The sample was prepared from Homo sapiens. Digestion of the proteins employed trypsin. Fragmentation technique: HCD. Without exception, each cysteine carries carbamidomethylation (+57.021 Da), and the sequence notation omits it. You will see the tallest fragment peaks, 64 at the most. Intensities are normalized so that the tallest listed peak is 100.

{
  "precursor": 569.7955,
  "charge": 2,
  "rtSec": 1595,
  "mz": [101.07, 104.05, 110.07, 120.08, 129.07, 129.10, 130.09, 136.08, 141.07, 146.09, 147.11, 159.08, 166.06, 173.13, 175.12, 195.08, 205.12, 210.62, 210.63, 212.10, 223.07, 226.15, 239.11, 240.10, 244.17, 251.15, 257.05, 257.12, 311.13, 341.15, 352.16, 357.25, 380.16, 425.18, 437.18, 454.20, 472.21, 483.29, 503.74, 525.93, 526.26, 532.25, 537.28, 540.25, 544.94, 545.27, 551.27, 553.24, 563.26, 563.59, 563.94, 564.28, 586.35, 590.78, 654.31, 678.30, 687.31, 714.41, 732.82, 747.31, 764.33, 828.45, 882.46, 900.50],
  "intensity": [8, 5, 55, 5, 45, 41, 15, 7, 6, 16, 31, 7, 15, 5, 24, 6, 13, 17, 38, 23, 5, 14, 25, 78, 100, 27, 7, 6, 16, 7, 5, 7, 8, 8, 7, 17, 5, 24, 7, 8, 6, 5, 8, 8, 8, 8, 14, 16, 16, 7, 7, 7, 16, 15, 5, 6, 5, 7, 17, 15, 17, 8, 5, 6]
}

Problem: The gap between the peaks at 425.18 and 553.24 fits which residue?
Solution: The interval measures 128.06 and matches glutamine (Q), residue mass 128.06.

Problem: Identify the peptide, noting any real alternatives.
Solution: (-17.03)-QQANQQTLPK
Probability correct: 0.99

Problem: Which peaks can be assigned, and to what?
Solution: 101.07 [Imm-Q]; 129.10 [y_1-H2O]; 130.09 [y_1-NH3]; 147.11 [y_1]; 212.10 [a_2]; 223.07 [b_2-NH3]; 226.15 [y_2-H2O]; 240.10 [b_2]; 244.17 [y_2]; 311.13 [b_3]; 357.25 [y_3]; 425.18 [b_4]; 472.21 [internal-NQQT]; 553.24 [b_5]; 586.35 [y_5]; 714.41 [y_6]; 764.33 [b_7-H2O]; 828.45 [y_7]; 882.46 [y_8-NH3]

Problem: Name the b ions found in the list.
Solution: b2, b3, b4 and b5.

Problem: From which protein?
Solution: Zinc finger protein 184 (ZNF184, Q99676), residues 153 to 162.

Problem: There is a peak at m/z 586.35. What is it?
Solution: Ion: y_5. m/z: 586.35. Corresponds to the last 5 residues (QTLPK), charge 1+.